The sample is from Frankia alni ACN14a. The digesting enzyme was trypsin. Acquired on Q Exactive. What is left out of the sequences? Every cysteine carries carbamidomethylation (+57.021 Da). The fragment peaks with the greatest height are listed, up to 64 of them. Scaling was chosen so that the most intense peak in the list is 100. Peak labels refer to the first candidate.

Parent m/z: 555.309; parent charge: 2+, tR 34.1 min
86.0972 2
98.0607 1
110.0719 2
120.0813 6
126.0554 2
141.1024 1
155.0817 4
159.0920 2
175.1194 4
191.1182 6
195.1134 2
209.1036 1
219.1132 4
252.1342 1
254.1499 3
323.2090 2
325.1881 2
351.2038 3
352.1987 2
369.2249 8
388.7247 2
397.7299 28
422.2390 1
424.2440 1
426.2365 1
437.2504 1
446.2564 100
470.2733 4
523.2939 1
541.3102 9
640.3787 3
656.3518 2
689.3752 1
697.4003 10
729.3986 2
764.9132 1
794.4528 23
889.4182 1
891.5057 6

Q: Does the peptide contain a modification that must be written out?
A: Negative.

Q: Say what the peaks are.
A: 120.0813 immonium F; 155.0817 internal PG; 175.1194 y1; 191.1182 a2; 195.1134 internal PP; 219.1132 b2; 252.1342 internal PPG; 254.1499 internal PGV; 325.1881 internal PGVA; 351.2038 internal PPGV; 352.1987 y3-NH3; 369.2249 y3; 388.7247 y8-H2O²⁺; 397.7299 y8²⁺; 422.2390 internal PPGVA; 426.2365 internal PGVAT; 437.2504 y9-H2O²⁺; 446.2564 y9²⁺; 470.2733 y4; 523.2939 y5-H2O; 541.3102 y5; 640.3787 y6; 697.4003 y7; 794.4528 y8; 891.5057 y9

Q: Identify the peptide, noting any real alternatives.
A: FAPPGVATPPR
Estimated confidence: confident

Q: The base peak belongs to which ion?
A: The ion at m/z 446.2564 is y9²⁺, corresponding to the last 9 residues (PPGVATPPR), charge 2+.

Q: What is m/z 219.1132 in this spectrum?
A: That peak, m/z 219.1132, is b2: the first 2 residues (FA), charge 1+.